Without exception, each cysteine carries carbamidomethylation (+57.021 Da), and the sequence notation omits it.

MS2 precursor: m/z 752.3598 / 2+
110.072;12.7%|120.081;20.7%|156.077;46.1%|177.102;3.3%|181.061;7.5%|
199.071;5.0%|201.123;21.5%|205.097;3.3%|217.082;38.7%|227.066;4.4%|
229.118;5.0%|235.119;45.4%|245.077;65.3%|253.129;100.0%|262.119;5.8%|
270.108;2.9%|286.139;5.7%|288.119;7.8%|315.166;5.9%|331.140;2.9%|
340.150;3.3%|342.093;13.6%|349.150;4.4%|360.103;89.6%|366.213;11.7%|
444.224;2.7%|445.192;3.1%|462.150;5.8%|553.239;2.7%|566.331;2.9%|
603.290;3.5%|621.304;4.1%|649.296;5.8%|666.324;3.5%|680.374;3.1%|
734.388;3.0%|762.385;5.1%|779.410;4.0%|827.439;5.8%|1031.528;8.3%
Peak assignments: 110.072 imm. H | 120.081 imm. F | 156.077 y1 | 177.102 int. GF-CO | 201.123 int. SL | 205.097 int. GF | 217.082 a2 | 227.066 b2-H2O | 229.118 int. DI | 235.119 y2-H2O | 245.077 b2 | 253.129 y2 | 262.119 int. FN | 286.139 int. DIG | 315.166 int. NSL | 331.140 int. FNS-H2O | 342.093 b3-H2O | 349.150 int. FNS | 360.103 b3 | 366.213 y3 | 566.331 y5 | 680.374 y6 | 827.439 y7 | 1031.528 y9
Peptide call: DEDIGFFNSLLPH
Assignment confidence: tentative
Lower-ranked matches: DEDIGFFNSLIPH (tentative)
I/L variants: identical fragment masses.

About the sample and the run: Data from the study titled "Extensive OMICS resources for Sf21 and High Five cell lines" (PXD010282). The study covers Spodoptera frugiperda and Trichoplusia ni. Experimental condition: strain: Sf21; material: cells; extract: tryptic peptides, high pH reversed-phase prefractionated; method: MaxQuant Andromeda peak list, HCD FTMS. The digesting enzyme was trypsin. Fragment peaks have been charge-reduced to 1+ wherever their charge could be determined.